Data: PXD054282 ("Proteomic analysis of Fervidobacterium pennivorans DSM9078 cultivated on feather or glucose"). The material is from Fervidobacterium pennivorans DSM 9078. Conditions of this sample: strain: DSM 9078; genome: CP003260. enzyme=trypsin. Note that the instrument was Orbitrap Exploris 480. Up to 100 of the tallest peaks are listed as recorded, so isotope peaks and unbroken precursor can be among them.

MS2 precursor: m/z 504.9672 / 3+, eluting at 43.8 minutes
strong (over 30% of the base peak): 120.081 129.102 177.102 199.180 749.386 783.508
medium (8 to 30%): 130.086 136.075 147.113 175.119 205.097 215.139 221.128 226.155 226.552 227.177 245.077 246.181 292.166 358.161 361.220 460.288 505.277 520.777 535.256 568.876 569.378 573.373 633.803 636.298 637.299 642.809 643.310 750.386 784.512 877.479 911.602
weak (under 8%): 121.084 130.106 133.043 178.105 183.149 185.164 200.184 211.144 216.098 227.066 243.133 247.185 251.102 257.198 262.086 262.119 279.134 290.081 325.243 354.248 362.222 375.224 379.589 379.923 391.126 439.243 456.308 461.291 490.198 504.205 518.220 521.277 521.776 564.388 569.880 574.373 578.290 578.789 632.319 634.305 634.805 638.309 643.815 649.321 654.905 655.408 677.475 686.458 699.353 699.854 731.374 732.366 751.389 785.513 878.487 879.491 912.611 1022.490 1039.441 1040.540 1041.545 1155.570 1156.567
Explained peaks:
* 175.119 = y1
* 361.220 = y3
* 460.288 = y4
* 573.373 = y5
* 686.458 = y6
* 783.508 = y7
* 911.602 = y8
* 456.308 = y8^2
* 568.876 = y10^2
* 654.905 = y12^2
* 205.097 = b2
* 262.119 = b3
* 177.102 = a2
* 354.248 = int(PKK)
* 564.388 = int(PKKPL)
* 677.475 = int(PKKPLL)
* 120.081 = imm F
* 121.084 = imm F iso1
* 178.105 = a2 iso1
* 362.222 = y3 iso1
* 461.291 = y4 iso1
* 569.378 = y10^2 iso1
* 569.880 = y10^2 iso2
* 574.373 = y5 iso1
* 655.408 = y12^2 iso1
* 784.512 = y7 iso1
* 785.513 = y7 iso2
* 912.611 = y8 iso1
Best candidate: GFGDPKKPLLVSVR - 0.99
Modifications: none | Theoretical neutral mass: 1511.8824 Da | Bond coverage: 10 of 13 | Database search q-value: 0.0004 | Taxon: Fervidobacterium pennivorans | Measured neutral mass: 1511.880 Da
Likely co-fragmented peptide: IIEDYKITC[+57.0215]EVK, charge 3, m/z 504.27; its peaks: y1 147.113, b2 227.177, y2 246.181, y3 375.224, y4 535.256, b5 634.305, y6 749.386, y7 877.479, y8 1040.540, y9 1155.570